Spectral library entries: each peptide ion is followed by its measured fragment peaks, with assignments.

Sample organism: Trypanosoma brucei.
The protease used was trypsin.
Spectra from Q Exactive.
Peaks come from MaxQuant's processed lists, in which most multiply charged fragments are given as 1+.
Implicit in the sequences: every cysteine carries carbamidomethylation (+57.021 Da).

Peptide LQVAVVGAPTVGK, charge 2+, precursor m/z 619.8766
102.055	14	?
104.053	41	?
110.072	16	?
120.081	30	?
129.103	40	y1-H2O+
131.118	29	?
136.076	37	?
147.113	20	y1+
171.113	15	VA internal
175.119	25	?
185.165	22	?
191.085	19	?
219.080	12	?
225.123	20	b2-NH3+
231.098	13	?
233.165	20	?
242.150	100	b2+
302.118	12	?
335.193	15	?
341.219	34	b3+
398.242	12	QVAV internal
412.256	13	b4+
448.278	13	?
501.304	67	y5+
575.343	32	?
577.323	23	?
629.364	52	y7+
676.390	39	?
728.430	53	y8+
789.476	26	?
827.496	26	y9+
849.362	21	?
898.536	45	y10+
918.518	19	?
977.473	23	?
997.606	28	y11+
1019.572	15	?
1028.531	12	?
1106.593	15	?
1107.580	11	?
Match confidence: almost certain

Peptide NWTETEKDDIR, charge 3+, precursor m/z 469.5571
102.055	16	Imm-E
104.053	12	?
110.072	29	?
120.081	70	?
129.103	90	?
130.065	33	?
130.086	33	?
136.076	43	?
147.113	56	?
159.091	16	Imm-W
175.119	38	y1+
199.087	18	?
207.113	19	?
215.139	14	?
219.149	24	?
244.166	13	?
249.160	23	?
251.150	16	?
272.172	14	?
273.135	21	a2+
288.203	93	y2+
507.266	15	?
518.257	21	y4+
587.291	16	?
646.346	15	y5+
663.286	20	?
666.307	13	?
692.343	33	?
705.354	12	?
771.391	12	?
789.406	68	?
918.448	100	?
946.442	53	?
951.474	14	?
1106.536	30	y9+
1132.504	13	?
1250.594	13	?
1285.621	15	?
1303.643	61	?
1372.597	14	?
Match confidence: almost certain

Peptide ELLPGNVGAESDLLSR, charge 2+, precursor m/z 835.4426
120.081	2	?
136.076	2	?
155.082	3	PG internal
175.119	3	y1+
186.124	5	NV-CO internal
214.119	3	NV internal
215.139	12	a2+
225.124	3	b2-H2O+
243.134	19	b2+
262.151	2	y2+
269.125	12	PGN internal
284.124	3	?
331.198	5	?
340.198	8	?
361.188	4	?
368.192	9	PGNV internal
488.320	5	y4+
517.314	2	?
690.380	5	y6+
744.440	2	?
819.422	7	y7+
872.502	4	?
883.495	24	?
890.462	6	y8+
947.481	40	y9+
961.505	3	?
1046.551	9	y10+
1058.578	5	?
1116.601	3	?
1145.607	8	?
1160.597	4	y11+
1217.620	7	y12+
1297.645	9	y13-NH3+
1314.667	100	y13+
1427.751	13	y14+
1499.786	7	?
1625.861	3	?
1671.922	12	?
2035.093	5	?
2295.243	3	?
Match confidence: almost certain

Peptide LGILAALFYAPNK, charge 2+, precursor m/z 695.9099
101.072	20	?
102.056	17	?
110.072	33	?
120.081	100	Imm-F
129.103	26	y1-H2O+
130.066	14	?
130.086	14	y1-NH3+
136.076	39	Imm-Y
143.118	18	a2+
147.113	27	y1+
157.134	13	?
159.092	16	?
169.134	15	?
171.113	19	b2+
173.128	27	?
175.119	62	?
185.166	14	?
197.129	20	?
199.181	28	IL-CO internal
200.140	14	?
201.124	36	?
212.104	22	PN internal
215.139	20	?
227.175	23	IL internal
228.134	15	?
233.165	17	?
242.150	14	?
261.158	15	y2+
284.198	32	b3+
355.234	15	GILA internal
358.209	79	y3+
429.249	26	y4+
739.382	26	y6+
852.456	13	y7+
915.496	16	?
923.493	22	y8+
994.529	19	y9+
1028.570	17	?
1107.609	24	y10+
1224.699	13	?
Match confidence: almost certain

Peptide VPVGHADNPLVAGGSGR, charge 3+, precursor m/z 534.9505
104.054	6	?
110.072	17	Imm-H
115.087	7	?
120.081	18	?
129.103	31	?
130.087	11	?
133.044	6	?
136.076	32	?
143.118	12	VA-CO internal
147.113	23	?
171.113	10	VA internal
173.129	7	?
175.119	18	y1+
183.113	10	?
183.150	6	?
197.129	8	b2+
199.181	15	?
201.124	24	?
244.166	12	?
310.176	6	?
376.193	7	y4+
433.216	52	y5+
504.254	97	y6+
589.770	11	?
603.324	90	y7+
621.277	8	?
691.318	27	?
788.369	25	?
790.385	100	b8+
838.431	15	?
840.367	26	?
859.446	19	a9+
870.411	9	b9-NH3+
873.458	11	?
887.440	29	b9+
901.451	9	?
955.503	6	?
972.525	17	a10+
1000.527	11	b10+
1082.628	7	?
Match confidence: almost certain

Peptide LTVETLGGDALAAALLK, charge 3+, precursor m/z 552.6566
104.053	8	?
120.081	48	?
129.103	23	y1-H2O+
130.065	6	?
130.087	7	y1-NH3+
133.086	22	?
135.117	7	?
136.076	33	?
147.113	21	y1+
157.134	8	?
159.092	12	?
173.129	9	TV-CO internal
175.119	18	?
187.145	9	y3++
191.181	4	?
197.128	7	b2-H2O+
199.181	20	LL-CO internal
201.124	13	TV internal
214.119	5	AAA internal
215.139	15	b2+
227.176	16	LL internal
239.150	4	?
256.167	8	ALA internal
260.197	22	y2+
327.204	20	ALAA internal
369.249	7	AALL internal
373.281	9	y3+
440.286	5	?
444.317	8	y4+
515.358	34	y5+
526.289	7	b5-H2O+
573.335	18	?
586.394	100	y6+
699.473	19	y7+
700.488	4	?
763.443	6	?
764.457	4	?
876.514	5	?
886.449	6	b9+
1524.373	4	?
Match confidence: almost certain